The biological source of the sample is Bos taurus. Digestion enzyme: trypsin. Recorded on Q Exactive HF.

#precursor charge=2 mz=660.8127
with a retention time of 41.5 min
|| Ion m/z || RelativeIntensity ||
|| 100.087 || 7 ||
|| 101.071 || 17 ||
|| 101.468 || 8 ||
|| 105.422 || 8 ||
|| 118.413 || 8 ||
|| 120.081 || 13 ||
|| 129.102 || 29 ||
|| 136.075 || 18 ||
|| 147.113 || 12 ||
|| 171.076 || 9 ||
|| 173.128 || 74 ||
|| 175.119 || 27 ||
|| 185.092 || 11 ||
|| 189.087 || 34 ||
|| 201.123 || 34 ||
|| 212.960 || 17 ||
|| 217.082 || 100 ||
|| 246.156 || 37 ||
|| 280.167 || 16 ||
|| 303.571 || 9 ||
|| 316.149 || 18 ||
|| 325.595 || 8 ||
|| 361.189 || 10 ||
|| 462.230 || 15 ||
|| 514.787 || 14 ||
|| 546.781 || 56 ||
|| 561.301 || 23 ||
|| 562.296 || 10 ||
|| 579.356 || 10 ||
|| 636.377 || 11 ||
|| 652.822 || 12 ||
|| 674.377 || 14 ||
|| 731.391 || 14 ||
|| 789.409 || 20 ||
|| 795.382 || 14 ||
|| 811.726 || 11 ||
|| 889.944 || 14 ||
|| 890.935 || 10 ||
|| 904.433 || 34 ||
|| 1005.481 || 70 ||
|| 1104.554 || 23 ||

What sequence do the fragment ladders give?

Precursor m/z 660.8127 at 2+ works out to 1319.611 Da neutral mass.

y ladder, starting at 19.018 for water plus a proton, read from the C-terminus:
y1 175.119: +156.101 = R
y2 246.156: +71.037 = A
y4 462.230: +216.074 = a gap consistent with D + T, or E + S
y5 561.301: +99.071 = V
y6 674.377: +113.076 = L/I
y7 789.409: +115.032 = D
y8 904.433: +115.024 = D
y9 1005.481: +101.048 = T
y10 1104.554: +99.073 = V
Subtracting the last y ion from MH+: 216.06 = a gap consistent with D + T, or E + S

Here is the b series, read from the N-terminus and starting from a proton (1.007):
b2 217.082: +216.075 = a gap consistent with D + T, or E + S
b3 316.149: +99.067 = V

These steps get as far as [gap 216.075]VTDDLV[gap 216.074]AR, leaving the gaps open. L = Leu or Ile.

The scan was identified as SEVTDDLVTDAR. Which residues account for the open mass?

SE weighs 216.075, for the gap of 216.075.
TD weighs 216.075, for the gap of 216.074.
The peptide's calculated mass is 1319.620 Da.

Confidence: 90%
Explained peaks:
- 175.119: y1
- 246.156: y2
- 462.230: y4
- 561.301: y5
- 674.377: y6
- 789.409: y7
- 904.433: y8
- 1005.481: y9
- 1104.554: y10
- 217.082: b2
- 316.149: b3
- 189.087: a2
- 173.128: internal-VT-CO
- 201.123: internal-VT